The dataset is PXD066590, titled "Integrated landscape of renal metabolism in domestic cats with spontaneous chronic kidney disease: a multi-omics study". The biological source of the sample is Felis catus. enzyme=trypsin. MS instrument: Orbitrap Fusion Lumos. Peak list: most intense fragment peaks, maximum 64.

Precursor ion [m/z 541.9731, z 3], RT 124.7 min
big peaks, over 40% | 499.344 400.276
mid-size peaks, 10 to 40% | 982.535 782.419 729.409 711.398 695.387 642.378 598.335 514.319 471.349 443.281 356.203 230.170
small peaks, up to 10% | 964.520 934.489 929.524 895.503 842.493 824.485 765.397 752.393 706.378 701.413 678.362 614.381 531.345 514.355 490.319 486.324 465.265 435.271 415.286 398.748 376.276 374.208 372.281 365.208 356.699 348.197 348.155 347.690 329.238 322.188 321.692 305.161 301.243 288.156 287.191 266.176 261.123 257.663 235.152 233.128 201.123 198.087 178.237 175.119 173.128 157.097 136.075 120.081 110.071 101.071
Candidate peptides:
1. [TMT6plex]-VNAQSLSPYLFR - firm, 99%
Molecular formula: C72[13C]4H119N18[15N]O20
Monoisotopic mass: 1622.8983 Da
Backbone bonds with an ion: 11 of 11
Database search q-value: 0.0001
Protein match: Secreted phosphoprotein 24 (SPP2, A0ABI8A913)
Protein positions: 85-96
Taxon: Felis catus
Order not fixed by the main ion series: none
Fragment matches: 101.071 Imm-Q | 120.081 Imm-F | 136.075 Imm-Y | 173.128 int. SL-CO | 175.119 y1 | 201.123 int. SL | 230.170 whole tag | 233.128 int. PY-CO | 261.123 int. PY | 288.156 int. SLS | 301.243 a1 | 305.161 y2-NH3 | 322.188 y2 | 329.238 b1 | 348.155 int. SPY | 348.197 y5 2+ | 374.208 int. PYL | 415.286 a2 | 435.271 y3 | 443.281 b2 | 486.324 a3 | 514.319 b3 | 598.335 y4 | 614.381 a4 | 642.378 b4 | 678.362 y5-NH3 | 695.387 y5 | 701.413 a5 | 711.398 b5-H2O | 729.409 b5 | 765.397 y6-NH3 | 782.419 y6 | 824.485 b6-H2O | 842.493 b6 | 895.503 y7 | 929.524 b7 | 964.520 y8-H2O | 982.535 y8